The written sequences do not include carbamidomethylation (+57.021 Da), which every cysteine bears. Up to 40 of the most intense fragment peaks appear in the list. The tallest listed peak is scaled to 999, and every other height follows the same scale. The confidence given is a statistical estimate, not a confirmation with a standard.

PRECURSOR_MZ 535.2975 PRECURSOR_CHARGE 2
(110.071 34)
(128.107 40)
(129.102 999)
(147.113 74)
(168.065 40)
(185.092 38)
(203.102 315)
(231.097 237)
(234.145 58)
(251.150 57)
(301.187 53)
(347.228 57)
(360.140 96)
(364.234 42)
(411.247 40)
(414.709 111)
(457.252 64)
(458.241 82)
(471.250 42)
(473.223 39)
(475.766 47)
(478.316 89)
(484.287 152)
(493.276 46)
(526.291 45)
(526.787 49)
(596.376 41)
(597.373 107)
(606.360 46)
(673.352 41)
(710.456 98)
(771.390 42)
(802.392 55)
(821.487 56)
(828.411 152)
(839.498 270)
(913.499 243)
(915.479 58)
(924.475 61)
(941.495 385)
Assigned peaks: y1-H2O = 129.102, a2 = 203.102, y7 = 839.498, b2 = 231.097, y4 = 484.287, y5 = 597.373, y6 = 710.456, b3 = 360.140, y1 = 147.113, y2 = 234.145, y3 = 347.228, y7-H2O = 821.487, parent-NH3++ = 526.787, y8-H2O++ = 475.766, internal ELIH = 493.276, parent-H2O++ = 526.291, internal LIH = 364.234, y7-H2O++ = 411.247, b4 = 473.223, immonium H = 110.071
Best hit: TEELIHLSK (prob. 99%)
Formula: C47H80N12O16
Error: -1.0 ppm
Explained intensity: 62%
Cleavages seen: 7 of 8
Measured neutral mass: 1068.580 Da
Stretches of unproven order: T1-E2

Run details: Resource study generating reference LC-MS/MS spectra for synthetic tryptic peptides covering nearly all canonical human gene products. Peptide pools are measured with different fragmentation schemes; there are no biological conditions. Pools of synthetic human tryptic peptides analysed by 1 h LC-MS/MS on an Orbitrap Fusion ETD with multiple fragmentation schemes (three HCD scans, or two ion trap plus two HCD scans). Experimental condition: run type: standard. Fragmentation used: HCD. The peptides are synthetic standards.